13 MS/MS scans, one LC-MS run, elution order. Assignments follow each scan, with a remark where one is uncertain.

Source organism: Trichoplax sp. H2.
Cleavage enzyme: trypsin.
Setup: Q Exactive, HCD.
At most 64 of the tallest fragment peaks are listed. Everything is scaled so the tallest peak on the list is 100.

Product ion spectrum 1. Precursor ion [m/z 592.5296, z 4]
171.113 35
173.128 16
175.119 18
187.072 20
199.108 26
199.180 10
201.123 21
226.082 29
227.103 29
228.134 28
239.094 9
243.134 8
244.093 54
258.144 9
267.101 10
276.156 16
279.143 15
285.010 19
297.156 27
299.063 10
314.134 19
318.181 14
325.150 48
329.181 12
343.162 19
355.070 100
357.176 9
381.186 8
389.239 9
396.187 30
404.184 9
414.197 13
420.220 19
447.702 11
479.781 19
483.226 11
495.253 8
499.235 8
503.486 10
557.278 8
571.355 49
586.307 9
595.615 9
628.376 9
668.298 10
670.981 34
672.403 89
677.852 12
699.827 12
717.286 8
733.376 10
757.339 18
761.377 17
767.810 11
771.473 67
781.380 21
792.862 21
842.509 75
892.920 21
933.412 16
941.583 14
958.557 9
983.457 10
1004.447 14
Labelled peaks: 175.119 y1 +R; 420.220 y4 +GTS; 557.278 y5 +H; 279.143 y5^2; 761.377 y7 +GF; 381.186 y7^2; 933.412 y9 +GD; 1004.447 y10 +A; 699.827 y14^2; 757.339 y15^2 +N[Deamidated]; 792.862 y16^2 +A; 892.920 y18^2 +SL; 595.615 y18^3; 670.981 y20^3 +PE; 171.113 b2 +AV; 228.134 b3 +G; 357.176 b4 +E; 329.181 a4; 244.093 internal AN[Deamidated]G; 314.134 internal PES
First choice: AVGEPESLAN[Deamidated]GHSLAGDGFHGTSR
Match confidence: 98%
Monoisotopic mass: 2366.0887 Da | Mass error: +0.2 ppm | Cleavages seen: 13 of 23

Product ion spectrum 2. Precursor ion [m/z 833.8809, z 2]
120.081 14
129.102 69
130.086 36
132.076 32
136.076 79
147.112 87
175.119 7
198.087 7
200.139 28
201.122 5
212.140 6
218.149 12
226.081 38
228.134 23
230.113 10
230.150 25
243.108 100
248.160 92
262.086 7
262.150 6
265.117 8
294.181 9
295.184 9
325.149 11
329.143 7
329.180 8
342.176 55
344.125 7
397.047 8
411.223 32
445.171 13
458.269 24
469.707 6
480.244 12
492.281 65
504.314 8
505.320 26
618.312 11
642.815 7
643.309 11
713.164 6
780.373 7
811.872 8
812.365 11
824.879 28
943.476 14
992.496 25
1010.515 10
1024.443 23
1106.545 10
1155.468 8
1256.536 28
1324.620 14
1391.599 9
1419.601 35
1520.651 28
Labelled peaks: 147.112 y1 +K; 248.160 y2 +T; 411.223 y3 +Y; 643.309 y5 +MT; 344.125 b3 +C[Pyro-carbamidomethyl]TV; 445.171 b4 +T; 812.365 b8; 1024.443 b10 +PD; 1256.536 b12 +MT; 1419.601 b13 +Y; 1520.651 b14 +T; 129.102 y1-H2O; 130.086 y1-NH3; 230.150 y2-H2O; 1391.599 a13; 824.879 parent-H2O^2; 201.122 internal TV; 265.117 internal TY; 136.076 Y immonium
First choice: C[Pyro-carbamidomethyl]TVTGGPRPDMTYTK
Match confidence: 70%
Runners-up: another sequence or form 30%

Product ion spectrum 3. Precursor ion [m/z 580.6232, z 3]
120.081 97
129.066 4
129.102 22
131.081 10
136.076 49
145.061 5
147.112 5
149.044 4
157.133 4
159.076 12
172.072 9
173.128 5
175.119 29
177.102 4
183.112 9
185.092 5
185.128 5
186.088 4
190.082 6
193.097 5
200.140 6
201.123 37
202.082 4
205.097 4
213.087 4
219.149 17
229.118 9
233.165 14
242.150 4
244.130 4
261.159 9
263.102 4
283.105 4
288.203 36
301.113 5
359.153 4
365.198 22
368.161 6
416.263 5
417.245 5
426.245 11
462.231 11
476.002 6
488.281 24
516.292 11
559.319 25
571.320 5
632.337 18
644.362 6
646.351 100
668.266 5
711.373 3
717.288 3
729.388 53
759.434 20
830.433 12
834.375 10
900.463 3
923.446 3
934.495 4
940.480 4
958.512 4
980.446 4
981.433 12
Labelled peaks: 175.119 y1 +R; 416.263 y3 +LQ; 632.337 y5 +SE; 729.388 y6 +P; 365.198 y6^2; 830.433 y7 +T; 301.113 b3 +N[Deamidated]GQ; 668.266 b6 +GFY; 711.373 y6-H2O; 940.480 y8-H2O; 283.105 b3-H2O; 145.061 a2; 368.161 internal GFY; 120.081 F immonium; 136.076 Y immonium
First choice: N[Deamidated]GQGFYLQTPSELQR selected as M+1
Match confidence: 55%
Runners-up: NGQ[Deamidated]GFYLQTPSELQR selected as M+1 25%; NGQGFYLQTPSELQR selected as M+2 10%
Either deamidation, or the instrument picked a heavier isotope.

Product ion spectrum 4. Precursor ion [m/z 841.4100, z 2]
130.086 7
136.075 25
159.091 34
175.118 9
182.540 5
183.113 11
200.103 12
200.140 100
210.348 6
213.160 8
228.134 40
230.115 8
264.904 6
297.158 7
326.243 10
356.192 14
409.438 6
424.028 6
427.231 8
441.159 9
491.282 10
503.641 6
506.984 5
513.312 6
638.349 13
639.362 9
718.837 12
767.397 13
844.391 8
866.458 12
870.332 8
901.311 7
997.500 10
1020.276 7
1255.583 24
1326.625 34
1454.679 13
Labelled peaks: 175.118 y1 +R; 1255.583 y11; 1326.625 y12 +A; 1454.679 y13 +Q; 228.134 b2 +NL; 356.192 b3 +Q; 427.231 b4 +A; 718.837 y13-H2O^2; 200.140 a2; 200.103 internal QA; 136.075 Y immonium
First choice: NLQATGYSQ[Deamidated]MDLALR
Match confidence: 35%
Runners-up: another sequence or form 65%

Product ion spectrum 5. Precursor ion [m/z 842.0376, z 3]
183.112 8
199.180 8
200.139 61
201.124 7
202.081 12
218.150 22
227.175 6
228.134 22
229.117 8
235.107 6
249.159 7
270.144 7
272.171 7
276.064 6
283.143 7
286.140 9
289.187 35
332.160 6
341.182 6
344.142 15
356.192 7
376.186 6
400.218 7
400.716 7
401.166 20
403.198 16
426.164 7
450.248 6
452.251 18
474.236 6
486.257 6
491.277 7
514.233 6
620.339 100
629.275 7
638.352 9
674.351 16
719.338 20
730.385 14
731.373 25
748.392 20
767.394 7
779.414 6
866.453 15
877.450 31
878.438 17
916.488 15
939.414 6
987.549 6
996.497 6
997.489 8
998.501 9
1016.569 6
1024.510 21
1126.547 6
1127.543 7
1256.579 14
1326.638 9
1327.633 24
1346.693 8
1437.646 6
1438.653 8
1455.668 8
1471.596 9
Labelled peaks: 218.150 y2 +AK; 289.187 y3 +A; 452.251 y4 +Y; 620.339 y6 +PA; 748.392 y7 +Q; 877.450 y8 +E; 1024.510 y9 +F; 1471.596 y13; 286.140 b3 +GID; 401.166 b4 +D; 629.275 b6 +LD; 939.414 b8 +FY; 200.139 y2-H2O; 201.124 y2-NH3; 731.373 y7-NH3; 332.160 internal PAY; 344.142 internal IDD; 376.186 internal LDF; 403.198 internal PAYA; 426.164 internal DFY; 474.236 internal PAYAA
First choice: GIDDLDFYIGDDC[Carbamidomethyl]FEQPAYAAK selected as M+1
Match confidence: 99%
Monoisotopic mass: 2522.0948 Da | Cleavages seen: 12 of 21

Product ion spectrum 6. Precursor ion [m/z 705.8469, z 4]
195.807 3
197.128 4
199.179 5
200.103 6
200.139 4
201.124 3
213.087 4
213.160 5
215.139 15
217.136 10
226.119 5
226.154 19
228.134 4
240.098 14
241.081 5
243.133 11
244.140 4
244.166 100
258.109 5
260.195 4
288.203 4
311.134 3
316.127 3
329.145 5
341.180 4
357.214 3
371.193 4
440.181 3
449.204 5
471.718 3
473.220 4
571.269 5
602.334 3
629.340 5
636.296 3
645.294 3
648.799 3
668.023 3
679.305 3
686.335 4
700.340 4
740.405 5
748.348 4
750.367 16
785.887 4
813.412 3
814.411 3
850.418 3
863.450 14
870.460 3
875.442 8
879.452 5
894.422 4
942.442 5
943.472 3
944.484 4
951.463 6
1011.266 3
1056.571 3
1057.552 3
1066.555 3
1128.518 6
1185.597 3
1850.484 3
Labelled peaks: 244.166 y2 +PK; 943.472 y8; 1185.597 y10 +EI; 686.335 y11^2 +W; 785.887 y13^2 +AQ; 850.418 y14^2 +E; 357.214 b3 +VKE; 750.367 b6 +YTE; 863.450 b7 +I; 226.154 y2-H2O; 341.180 y3-H2O; 311.134 internal QEA-H2O; 329.145 internal QEA; 371.193 internal IEQ
First choice: VKEYTEIEQEAQWEIEETKPDPK selected as M+1
Match confidence: 90%
Monoisotopic mass: 2818.3549 Da | Cleavages seen: 9 of 22

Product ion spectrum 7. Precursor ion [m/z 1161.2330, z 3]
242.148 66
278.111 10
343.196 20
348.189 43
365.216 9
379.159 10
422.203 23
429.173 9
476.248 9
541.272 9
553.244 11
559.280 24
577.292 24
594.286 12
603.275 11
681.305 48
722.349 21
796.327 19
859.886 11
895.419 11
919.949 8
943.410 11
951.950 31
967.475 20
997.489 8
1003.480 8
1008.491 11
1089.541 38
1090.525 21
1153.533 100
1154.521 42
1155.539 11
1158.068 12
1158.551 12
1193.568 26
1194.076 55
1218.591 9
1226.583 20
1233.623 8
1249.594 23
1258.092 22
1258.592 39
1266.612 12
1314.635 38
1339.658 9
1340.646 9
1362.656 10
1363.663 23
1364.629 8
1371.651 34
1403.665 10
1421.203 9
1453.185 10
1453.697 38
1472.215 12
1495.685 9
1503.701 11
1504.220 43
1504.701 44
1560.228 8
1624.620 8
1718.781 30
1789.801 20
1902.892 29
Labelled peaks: 422.203 y3 +M[Oxidation]QK; 553.244 y4 +M; 681.305 y5 +Q; 796.327 y6 +D; 1153.533 y9 +PLF; 1266.612 y10 +L; 1403.665 y11 +H; 1718.781 y14 +GEE; 859.886 y14^2; 1789.801 y15 +A; 895.419 y15^2; 1902.892 y16 +L; 951.950 y16^2; 1008.491 y17^2 +I; 1158.068 y20^2 +NNA; 1193.568 y21^2 +A; 1258.092 y22^2 +E; 1314.635 y23^2 +L; 1371.651 y24^2 +N; 1453.185 y25^2 +Y; 1503.701 y26^2 +T; 348.189 b3 +SFL; 476.248 b4 +Q; 577.292 b5 +T; 967.475 b8 +YNL; 1249.594 y10-NH3; 919.949 y16-CH4SO^2; 1339.658 y24-CH4SO^2; 1362.656 y24-H2O^2; 559.280 b5-H2O; 722.349 b6-H2O; 1155.539 parent-NH3^3; 242.148 internal LQ; 278.111 internal YN; 343.196 internal LQT; 379.159 internal TYN; 429.173 internal EANN; 1194.076 y21^2+i; 1258.592 y22^2+i
First choice: SFLQTYNLEANNAILAGEEHLPLFDQMM[Oxidation]QK
Match confidence: 75%
Runners-up: another sequence or form 25%

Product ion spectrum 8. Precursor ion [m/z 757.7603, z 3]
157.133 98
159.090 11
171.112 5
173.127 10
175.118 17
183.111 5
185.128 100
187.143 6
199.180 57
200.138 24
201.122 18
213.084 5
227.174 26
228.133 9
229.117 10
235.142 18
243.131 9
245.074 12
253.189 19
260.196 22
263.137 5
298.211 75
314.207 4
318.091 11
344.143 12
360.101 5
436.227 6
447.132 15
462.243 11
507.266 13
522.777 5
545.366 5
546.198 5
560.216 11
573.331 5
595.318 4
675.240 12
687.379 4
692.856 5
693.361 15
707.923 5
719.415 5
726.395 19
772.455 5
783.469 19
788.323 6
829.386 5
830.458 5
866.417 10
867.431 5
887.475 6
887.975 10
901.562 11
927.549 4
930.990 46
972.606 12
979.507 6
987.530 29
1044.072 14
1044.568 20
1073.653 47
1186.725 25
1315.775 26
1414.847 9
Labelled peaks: 260.196 y2 +LK; 187.143 y3^2 +L; 545.366 y5 +TA; 901.562 y8 +DKI; 972.606 y9 +A; 1073.653 y10 +T; 1186.725 y11 +I; 1315.775 y12 +E; 1414.847 y13 +V; 707.923 y13^2; 772.455 y14^2 +E; 887.475 y16^2 +DD; 930.990 y17^2 +S; 987.530 y18^2 +L; 1044.072 y19^2 +I; 185.128 b2 +AL; 298.211 b3 +I; 157.133 a2; 173.127 internal LS-CO; 183.111 internal LS-H2O; 199.180 internal LI-CO; 201.122 internal LS; 227.174 internal LI; 229.117 internal EV; 243.131 internal EI; 245.074 internal DE; 314.207 internal ILS; 318.091 internal SDD; 344.143 internal DEV; 360.101 internal DDE; 447.132 internal SDDE; 887.975 y16^2+i; 1044.568 y19^2+i
First choice: ALILSDDEVEITADKITALLK
Match confidence: 99%
Monoisotopic mass: 2270.2621 Da | Mass error: -1.3 ppm | Cleavages seen: 14 of 20

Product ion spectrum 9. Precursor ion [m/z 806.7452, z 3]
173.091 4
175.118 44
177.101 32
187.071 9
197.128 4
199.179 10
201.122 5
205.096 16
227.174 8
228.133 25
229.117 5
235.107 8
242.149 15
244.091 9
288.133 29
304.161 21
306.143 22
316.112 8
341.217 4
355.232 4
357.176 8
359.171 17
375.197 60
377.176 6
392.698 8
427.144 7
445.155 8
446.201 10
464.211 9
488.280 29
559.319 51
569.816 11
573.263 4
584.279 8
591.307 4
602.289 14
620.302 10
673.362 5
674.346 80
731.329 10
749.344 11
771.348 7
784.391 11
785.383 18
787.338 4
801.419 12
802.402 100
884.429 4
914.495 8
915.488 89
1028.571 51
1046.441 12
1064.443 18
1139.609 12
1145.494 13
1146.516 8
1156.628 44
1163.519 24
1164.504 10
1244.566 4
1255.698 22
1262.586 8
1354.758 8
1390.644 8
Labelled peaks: 175.118 y1 +R; 304.161 y2 +E; 375.197 y3 +A; 488.280 y4 +L; 559.319 y5 +A; 674.346 y6 +N[Deamidated]; 802.402 y7 +Q; 915.488 y8 +L; 1028.571 y9 +L; 1156.628 y10 +Q; 1255.698 y11 +V; 1354.758 y12 +V; 205.096 b2 +GF; 306.143 b3 +T; 464.211 b5 +AS; 620.302 b7 +GV; 749.344 b8 +E; 1064.443 b11 +GEE; 1163.519 b12 +V; 1262.586 b13 +V; 1390.644 b14 +Q; 784.391 y7-H2O; 785.383 y7-NH3; 392.698 y7-H2O^2; 1139.609 y10-NH3; 569.816 y10-H2O^2; 288.133 b3-H2O; 359.171 b4-H2O; 446.201 b5-H2O; 602.289 b7-H2O; 731.329 b8-H2O; 1046.441 b11-H2O; 1244.566 b13-H2O; 177.101 a2; 173.091 internal TA; 187.071 internal EG; 199.179 internal LL-CO; 201.122 internal VE-CO; 227.174 internal LL; 228.133 internal VQ; 229.117 internal VE; 242.149 internal QL; 244.091 internal QN[Deamidated]; 316.112 internal EGE; 341.217 internal VQL; 355.232 internal QLL; 357.176 internal LQN[Deamidated]; 445.155 internal EGEE
First choice: GFTASGVEGEEVVQLLQN[Deamidated]ALAER
Match confidence: 98%
Monoisotopic mass: 2417.2074 Da | Mass error: +2.6 ppm | Cleavages seen: 17 of 22

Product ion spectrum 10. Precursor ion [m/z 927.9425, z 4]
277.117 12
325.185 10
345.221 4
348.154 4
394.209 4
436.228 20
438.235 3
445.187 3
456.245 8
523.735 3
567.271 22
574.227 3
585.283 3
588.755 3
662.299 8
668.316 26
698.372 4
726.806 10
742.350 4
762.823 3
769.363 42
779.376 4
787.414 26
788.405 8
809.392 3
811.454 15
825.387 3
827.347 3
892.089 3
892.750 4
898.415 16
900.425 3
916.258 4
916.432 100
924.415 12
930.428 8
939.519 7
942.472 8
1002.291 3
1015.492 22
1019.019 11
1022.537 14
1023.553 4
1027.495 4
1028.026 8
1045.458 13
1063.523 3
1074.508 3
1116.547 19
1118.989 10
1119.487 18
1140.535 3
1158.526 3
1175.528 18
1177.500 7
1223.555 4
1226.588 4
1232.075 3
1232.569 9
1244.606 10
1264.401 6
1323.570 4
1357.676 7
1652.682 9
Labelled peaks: 436.228 y3 +FNR; 567.271 y4 +M; 668.316 y5 +T; 769.363 y6 +T; 916.432 y7 +F; 1015.492 y8 +V; 1116.547 y9 +T; 1244.606 y10 +Q; 1357.676 y11 +I; 1028.026 y17^2; 445.187 b4; 574.227 b5 +E; 930.428 b8 +KDL; 1045.458 b9 +D; 588.755 b10^2 +M; 1323.570 b11 +F; 662.299 b11^2; 726.806 b12^2 +E; 1652.682 b14 +AE; 1118.989 b19^2; 1175.528 b20^2 +I; 1232.075 b21^2 +I; 898.415 y7-H2O; 1226.588 y10-H2O; 1019.019 y17-H2O^2; 1223.555 b21-NH3^2; 277.117 internal FE; 348.154 internal FEA; 456.245 internal PETK; 585.283 internal PETKE; 698.372 internal PETKEI; 1119.487 b19^2+i; 1232.569 b21^2+i
First choice: AMNQEKDLDMFEAEPETKEIIQTVFTTMFNR selected as M+2
Match confidence: 99%
Monoisotopic mass: 3705.7365 Da | Cleavages seen: 18 of 30

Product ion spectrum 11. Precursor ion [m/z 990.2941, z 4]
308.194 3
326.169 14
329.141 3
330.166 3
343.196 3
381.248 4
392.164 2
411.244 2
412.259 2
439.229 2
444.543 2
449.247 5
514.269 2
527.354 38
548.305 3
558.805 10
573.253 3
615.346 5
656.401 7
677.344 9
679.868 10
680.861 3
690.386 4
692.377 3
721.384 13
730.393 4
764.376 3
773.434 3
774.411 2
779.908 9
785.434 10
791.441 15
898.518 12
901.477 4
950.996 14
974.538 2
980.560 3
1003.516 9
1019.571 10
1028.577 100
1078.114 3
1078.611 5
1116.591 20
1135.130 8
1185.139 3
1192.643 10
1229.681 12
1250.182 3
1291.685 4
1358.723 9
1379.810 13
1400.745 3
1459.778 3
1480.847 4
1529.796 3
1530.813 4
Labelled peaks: 527.354 y5; 656.401 y6 +E; 785.434 y7 +E; 898.518 y8 +I; 1379.810 y13; 1480.847 y14 +T; 1028.577 y19^2; 1078.114 y20^2 +V; 1135.130 y21^2 +N; 1192.643 y22^2 +D; 343.196 b4; 690.386 b7 +PHL; 791.441 b8 +T; 1003.516 b10 +PD; 1116.591 b11 +I; 558.805 b11^2; 1229.681 b12 +L; 615.346 b12^2; 1358.723 b13 +E; 679.868 b13^2; 1459.778 b14 +T; 730.393 b14^2; 901.477 b17^2 +LDN; 950.996 b18^2 +V; 1529.796 b29^2; 1019.571 y19-H2O^2; 773.434 b8-H2O; 721.384 b14-H2O^2; 308.194 internal PPI; 326.169 internal PDI; 330.166 internal TLD; 381.248 internal PGLI; 449.247 internal PHLT; 677.344 internal PPIMHT; 1078.611 y20^2+i
First choice: SGVVPHLTPDILETLDNVPPIMHTPLASIIEEPGLIK selected as M+2
Match confidence: 99%
Monoisotopic mass: 3955.1380 Da | Cleavages seen: 18 of 36

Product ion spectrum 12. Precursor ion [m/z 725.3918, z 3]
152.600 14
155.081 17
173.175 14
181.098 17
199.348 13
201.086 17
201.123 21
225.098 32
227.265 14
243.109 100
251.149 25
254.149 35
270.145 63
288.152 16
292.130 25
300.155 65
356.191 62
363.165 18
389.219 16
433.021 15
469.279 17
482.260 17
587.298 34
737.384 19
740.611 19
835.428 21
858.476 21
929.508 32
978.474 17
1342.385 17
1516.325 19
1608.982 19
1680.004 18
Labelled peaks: 243.109 y2 +HS; 356.191 y3 +L; 469.279 y4 +I; 858.476 y7 +FEL; 929.508 y8 +A; 737.384 y13^2; 288.152 b3 +SSI; 587.298 b6 +AEV; 225.098 y2-H2O; 270.145 b3-H2O; 155.081 internal PG; 201.086 internal AE; 201.123 internal SI; 251.149 internal LH; 254.149 internal PGV; 292.130 internal YQ; 300.155 internal AEV; 363.165 internal YQA
First choice: SSIAEVLPGVYQAFELILHS selected as M+1
Match confidence: 90%
Monoisotopic mass: 2172.1467 Da | Cleavages seen: 8 of 19

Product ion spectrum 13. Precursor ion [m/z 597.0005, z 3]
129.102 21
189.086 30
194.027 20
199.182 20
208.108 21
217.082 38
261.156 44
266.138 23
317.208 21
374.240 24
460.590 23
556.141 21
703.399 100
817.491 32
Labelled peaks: 261.156 y2 +NK; 374.240 y3 +I; 703.399 y6 +SEI; 217.082 b2 +SE; 129.102 y1-H2O; 189.086 a2
First choice: SEMDVIAILLSEIINK selected as M+1
Match confidence: 90%
Monoisotopic mass: 1786.9750 Da | Cleavages seen: 4 of 15